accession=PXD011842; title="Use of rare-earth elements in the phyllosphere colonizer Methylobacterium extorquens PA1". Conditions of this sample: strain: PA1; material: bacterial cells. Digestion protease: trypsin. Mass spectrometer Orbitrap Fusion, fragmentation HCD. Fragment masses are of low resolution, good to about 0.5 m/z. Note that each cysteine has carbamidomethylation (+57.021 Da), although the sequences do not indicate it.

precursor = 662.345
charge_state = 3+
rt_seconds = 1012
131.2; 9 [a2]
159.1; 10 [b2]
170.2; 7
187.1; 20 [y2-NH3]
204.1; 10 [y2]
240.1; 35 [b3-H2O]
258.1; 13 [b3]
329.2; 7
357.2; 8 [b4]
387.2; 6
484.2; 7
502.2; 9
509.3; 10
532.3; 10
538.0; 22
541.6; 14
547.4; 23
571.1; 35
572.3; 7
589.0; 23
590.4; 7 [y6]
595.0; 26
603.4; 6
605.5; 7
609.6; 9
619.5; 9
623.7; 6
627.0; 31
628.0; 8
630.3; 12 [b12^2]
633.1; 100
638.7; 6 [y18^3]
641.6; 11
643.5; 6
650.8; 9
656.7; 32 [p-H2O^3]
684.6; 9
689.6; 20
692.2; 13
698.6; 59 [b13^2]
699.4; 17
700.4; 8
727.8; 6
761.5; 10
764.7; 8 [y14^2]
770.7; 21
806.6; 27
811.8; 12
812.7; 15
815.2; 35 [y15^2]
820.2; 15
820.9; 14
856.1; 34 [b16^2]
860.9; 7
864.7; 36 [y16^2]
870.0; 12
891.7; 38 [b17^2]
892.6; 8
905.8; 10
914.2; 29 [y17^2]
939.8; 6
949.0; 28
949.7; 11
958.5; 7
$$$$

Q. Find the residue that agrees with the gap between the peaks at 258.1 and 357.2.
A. Spacing 99.1 -> valine (V), residue mass 99.1.

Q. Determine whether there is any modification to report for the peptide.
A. No, none.

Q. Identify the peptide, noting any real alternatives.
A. ASVVTEQRKSATHPFAANA (0.99)